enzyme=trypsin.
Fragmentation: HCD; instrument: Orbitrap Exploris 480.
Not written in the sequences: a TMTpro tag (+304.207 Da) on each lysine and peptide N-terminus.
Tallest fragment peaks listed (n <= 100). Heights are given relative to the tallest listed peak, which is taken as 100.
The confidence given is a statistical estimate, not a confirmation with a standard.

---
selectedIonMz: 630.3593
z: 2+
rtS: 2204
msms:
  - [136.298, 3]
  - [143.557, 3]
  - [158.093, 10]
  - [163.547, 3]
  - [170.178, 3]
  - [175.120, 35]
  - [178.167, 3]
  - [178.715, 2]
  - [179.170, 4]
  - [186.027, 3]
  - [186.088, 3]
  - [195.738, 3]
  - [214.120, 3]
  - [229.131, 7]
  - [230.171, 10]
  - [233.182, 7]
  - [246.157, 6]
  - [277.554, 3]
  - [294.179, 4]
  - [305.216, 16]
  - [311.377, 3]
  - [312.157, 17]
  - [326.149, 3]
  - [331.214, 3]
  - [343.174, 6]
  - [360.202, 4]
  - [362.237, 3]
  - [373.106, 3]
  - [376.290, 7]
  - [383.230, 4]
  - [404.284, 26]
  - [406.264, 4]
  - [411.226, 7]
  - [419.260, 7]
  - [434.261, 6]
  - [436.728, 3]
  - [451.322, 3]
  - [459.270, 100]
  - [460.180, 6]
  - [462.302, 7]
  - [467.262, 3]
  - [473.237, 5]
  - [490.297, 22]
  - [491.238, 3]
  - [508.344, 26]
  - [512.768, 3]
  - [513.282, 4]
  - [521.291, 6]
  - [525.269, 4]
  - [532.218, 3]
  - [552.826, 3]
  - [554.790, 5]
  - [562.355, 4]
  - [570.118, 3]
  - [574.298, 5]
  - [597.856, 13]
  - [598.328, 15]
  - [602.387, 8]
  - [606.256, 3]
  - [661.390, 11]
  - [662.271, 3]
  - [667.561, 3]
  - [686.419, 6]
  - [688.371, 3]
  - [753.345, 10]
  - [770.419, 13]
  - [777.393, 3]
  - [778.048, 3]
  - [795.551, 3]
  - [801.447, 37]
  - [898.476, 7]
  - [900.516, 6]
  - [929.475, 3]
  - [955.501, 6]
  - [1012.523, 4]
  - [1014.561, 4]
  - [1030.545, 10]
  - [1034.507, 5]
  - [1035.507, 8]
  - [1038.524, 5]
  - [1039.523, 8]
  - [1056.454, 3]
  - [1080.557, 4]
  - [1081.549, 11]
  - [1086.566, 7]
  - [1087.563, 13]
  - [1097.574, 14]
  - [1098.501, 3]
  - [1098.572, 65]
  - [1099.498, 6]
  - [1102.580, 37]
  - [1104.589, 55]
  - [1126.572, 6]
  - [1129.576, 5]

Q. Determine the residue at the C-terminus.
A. Arginine (R).

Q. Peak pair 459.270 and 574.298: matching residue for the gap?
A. They sit 115.028 apart, and that matches aspartate (D) (residue mass 115.027).

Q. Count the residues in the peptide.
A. It has 10 residues.

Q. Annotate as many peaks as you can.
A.
y4: 459.270
b6: 801.447
y1: 175.120
b3: 490.297
PVD internal: 312.157
whole tag: 305.216
y7: 770.419
y1-NH3: 158.093
b2: 419.260
y2-NH3: 229.131
PVDV internal: 411.226
y9: 898.476
a3: 462.302
b7: 900.516
y2: 246.157
b5: 686.419
y3-NH3: 343.174
y5: 574.298
y3: 360.202
PVDVN internal: 525.269
b8: 1014.561
b1: 362.237

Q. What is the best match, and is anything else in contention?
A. GGAPVDVNAR 99%

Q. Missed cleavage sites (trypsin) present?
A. No.

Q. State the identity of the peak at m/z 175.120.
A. The ion observed at m/z 175.120 is y1. It represents the last residue (R), charge 1+.